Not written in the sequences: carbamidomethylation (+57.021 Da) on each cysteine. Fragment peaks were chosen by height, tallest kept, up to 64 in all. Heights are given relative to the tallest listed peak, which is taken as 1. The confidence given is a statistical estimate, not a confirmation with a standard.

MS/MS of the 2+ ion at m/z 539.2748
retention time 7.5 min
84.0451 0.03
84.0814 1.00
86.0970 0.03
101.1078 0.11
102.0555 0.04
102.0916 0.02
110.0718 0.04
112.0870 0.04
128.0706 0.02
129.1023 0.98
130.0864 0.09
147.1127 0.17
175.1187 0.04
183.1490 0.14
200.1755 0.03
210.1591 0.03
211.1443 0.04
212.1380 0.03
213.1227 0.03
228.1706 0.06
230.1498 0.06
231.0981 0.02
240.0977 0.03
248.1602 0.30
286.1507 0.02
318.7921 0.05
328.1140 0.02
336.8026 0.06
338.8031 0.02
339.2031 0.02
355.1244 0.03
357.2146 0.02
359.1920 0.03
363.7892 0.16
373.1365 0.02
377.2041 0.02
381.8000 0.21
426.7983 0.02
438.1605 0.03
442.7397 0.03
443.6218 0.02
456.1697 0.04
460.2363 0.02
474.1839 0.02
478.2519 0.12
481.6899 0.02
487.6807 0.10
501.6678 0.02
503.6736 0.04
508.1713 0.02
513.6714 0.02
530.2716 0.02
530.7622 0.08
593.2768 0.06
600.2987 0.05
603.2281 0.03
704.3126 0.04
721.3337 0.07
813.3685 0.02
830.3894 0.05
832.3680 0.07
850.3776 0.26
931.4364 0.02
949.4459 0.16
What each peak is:
- 147.1127: y1+ +K
- 248.1602: y2+ +T
- 377.2041: y3+ +E
- 478.2519: y4+ +T
- 593.2768: y5+ +D
- 721.3337: y6+ +Q
- 850.3776: y7+ +E
- 949.4459: y8+ +V
- 228.1706: b2+ +KV
- 357.2146: b3+ +E
- 600.2987: b5+ +QD
- 830.3894: b7+ +TE
- 931.4364: b8+ +T
- 129.1023: y1-H2O+
- 130.0864: y1-NH3+
- 230.1498: y2-H2O+
- 359.1920: y3-H2O+
- 460.2363: y4-H2O+
- 704.3126: y6-NH3+
- 832.3680: y7-H2O+
- 210.1591: b2-H2O+
- 211.1443: b2-NH3+
- 339.2031: b3-H2O+
- 813.3685: b7-NH3+
- 101.1078: a1+
- 200.1755: a2+
- 530.2716: prec-H2O++
- 530.7622: prec-NH3++
- 355.1244: EQD-H2O internal
- 373.1365: EQD internal
- 474.1839: EQDT internal
- 84.0451: E-H2O immonium
- 84.0814: K-NH3 immonium
- 102.0555: E immonium
Candidate: KVEQDTETK
Probability correct: 0.99
Formula: C44H76N12O19
Share of listed intensity explained: 75%
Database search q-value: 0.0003
Measured neutral mass: 1076.535 Da

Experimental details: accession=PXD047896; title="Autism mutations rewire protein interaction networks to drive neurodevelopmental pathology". The sample was sourced from Homo sapiens. Sample details: method: Orbitrap Fusion Lumos, label-free. Enzymatic digestion was performed using trypsin. Frag. method: HCD.